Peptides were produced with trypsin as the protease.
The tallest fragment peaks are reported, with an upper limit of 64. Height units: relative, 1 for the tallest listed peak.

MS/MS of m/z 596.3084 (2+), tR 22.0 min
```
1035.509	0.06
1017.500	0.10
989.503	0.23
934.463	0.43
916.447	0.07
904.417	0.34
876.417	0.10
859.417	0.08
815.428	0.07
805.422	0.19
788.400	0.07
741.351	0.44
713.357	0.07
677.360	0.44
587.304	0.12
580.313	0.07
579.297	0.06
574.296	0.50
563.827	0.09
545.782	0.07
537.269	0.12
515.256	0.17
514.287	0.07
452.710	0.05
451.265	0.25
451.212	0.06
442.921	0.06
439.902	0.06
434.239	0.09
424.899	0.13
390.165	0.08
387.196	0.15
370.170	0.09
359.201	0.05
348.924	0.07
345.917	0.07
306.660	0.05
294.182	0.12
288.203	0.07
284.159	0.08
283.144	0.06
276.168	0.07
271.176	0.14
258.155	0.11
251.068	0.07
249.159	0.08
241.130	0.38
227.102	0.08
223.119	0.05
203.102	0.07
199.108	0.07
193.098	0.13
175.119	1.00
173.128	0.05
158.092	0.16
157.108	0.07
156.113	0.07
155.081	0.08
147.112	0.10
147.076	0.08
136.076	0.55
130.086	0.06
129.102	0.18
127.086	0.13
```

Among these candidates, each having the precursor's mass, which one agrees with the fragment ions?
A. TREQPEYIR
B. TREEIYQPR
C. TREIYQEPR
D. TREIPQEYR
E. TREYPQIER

A - TREQPEYIR.

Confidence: almost certain
Fragment matches: 175.119 -> y(1); 288.203 -> y(2); 451.265 -> y(3); 580.313 -> y(4); 677.360 -> y(5); 805.422 -> y(6); 934.463 -> y(7); 545.782 -> y(8)++; 258.155 -> b(2); 387.196 -> b(3); 515.256 -> b(4); 306.660 -> b(5)++; 741.351 -> b(6); 904.417 -> b(7); 452.710 -> b(7)++; 1017.500 -> b(8); 157.108 -> y(1)-H2O; 158.092 -> y(1)-NH3; 271.176 -> y(2)-NH3; 434.239 -> y(3)-NH3; 788.400 -> y(6)-NH3; 916.447 -> y(7)-H2O; 537.269 -> y(8)-NH3++; 241.130 -> b(2)-NH3; 370.170 -> b(3)-NH3; 359.201 -> a(3); 713.357 -> a(6); 876.417 -> a(7); 989.503 -> a(8); 587.304 -> precursor-H2O++; 199.108 -> internal PE-CO; 227.102 -> internal PE; 390.165 -> internal PEY; 136.076 -> imm Y